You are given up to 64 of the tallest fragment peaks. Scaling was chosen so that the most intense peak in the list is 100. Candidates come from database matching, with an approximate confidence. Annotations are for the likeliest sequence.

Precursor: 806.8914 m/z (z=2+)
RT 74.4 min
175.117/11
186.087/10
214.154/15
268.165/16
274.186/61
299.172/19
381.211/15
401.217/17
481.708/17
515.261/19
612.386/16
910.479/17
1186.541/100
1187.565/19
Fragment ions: 175.117 [y1], 268.165 [b3-H2O], 401.217 [y3], 515.261 [y4], 910.479 [y8]
Call: ATIAADC[Carbamidomethyl]GPQINPER 90%
Formula: C66H109N21O24S
Precursor mass error: +0.5 ppm
Bond coverage: 4 of 14
Neutral mass: 1611.768 Da

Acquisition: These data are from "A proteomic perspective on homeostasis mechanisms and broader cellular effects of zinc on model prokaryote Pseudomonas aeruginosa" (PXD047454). Material from Pseudomonas aeruginosa PAO1 was analysed. Sample details: material: cells; medium: M9 minimal medium; time: 16 h (mid-log phase). Proteolytic enzyme: trypsin. The measurements were made on Q Exactive.